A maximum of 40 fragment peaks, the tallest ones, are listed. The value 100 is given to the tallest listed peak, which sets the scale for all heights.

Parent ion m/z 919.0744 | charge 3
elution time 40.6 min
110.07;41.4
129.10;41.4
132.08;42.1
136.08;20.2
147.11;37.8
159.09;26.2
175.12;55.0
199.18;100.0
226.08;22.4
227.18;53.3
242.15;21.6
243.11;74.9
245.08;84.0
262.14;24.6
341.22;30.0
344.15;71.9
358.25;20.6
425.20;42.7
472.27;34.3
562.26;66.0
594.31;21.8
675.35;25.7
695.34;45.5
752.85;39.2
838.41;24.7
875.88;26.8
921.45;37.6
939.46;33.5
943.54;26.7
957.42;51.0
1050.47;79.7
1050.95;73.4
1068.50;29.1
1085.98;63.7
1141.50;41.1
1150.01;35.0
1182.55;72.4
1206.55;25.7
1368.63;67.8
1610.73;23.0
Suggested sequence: EDVIQAWYMDDSDEDQRLPHHR
Conf.: very strong
Close rivals: nothing close
Modified residues: none | Mass error: -2.9 ppm | Share of listed intensity explained: 48% | Measured neutral mass: 2754.201 Da | Residues the ladder does not order: E1-D2, M9-D10, S12-D13, E14-D15, Q16-H21
Fragment matches:
110.07;41.4 = imm. H
129.10;41.4 = ?
132.08;42.1 = ?
136.08;20.2 = imm. Y
147.11;37.8 = ?
159.09;26.2 = imm. W
175.12;55.0 = y(1)
199.18;100.0 = ?
226.08;22.4 = ?
227.18;53.3 = ?
242.15;21.6 = int. IQ
243.11;74.9 = ?
245.08;84.0 = b(2)
262.14;24.6 = ?
341.22;30.0 = int. VIQ
344.15;71.9 = b(3)
358.25;20.6 = ?
425.20;42.7 = ?
472.27;34.3 = y(7)^2+
562.26;66.0 = ?
594.31;21.8 = y(9)^2+
675.35;25.7 = ?
695.34;45.5 = y(11)^2+
752.85;39.2 = y(12)^2+
838.41;24.7 = ?
875.88;26.8 = y(14)^2+
921.45;37.6 = ?
939.46;33.5 = ?
943.54;26.7 = y(7)
957.42;51.0 = y(15)^2+
1050.47;79.7 = y(16)^2+
1050.95;73.4 = ?
1068.50;29.1 = ?
1085.98;63.7 = y(17)^2+
1141.50;41.1 = y(18)-NH3^2+
1150.01;35.0 = y(18)^2+
1182.55;72.4 = ?
1206.55;25.7 = y(19)^2+
1368.63;67.8 = ?
1610.73;23.0 = ?

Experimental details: Enzyme: trypsin. The peptide ions were fragmented by HCD.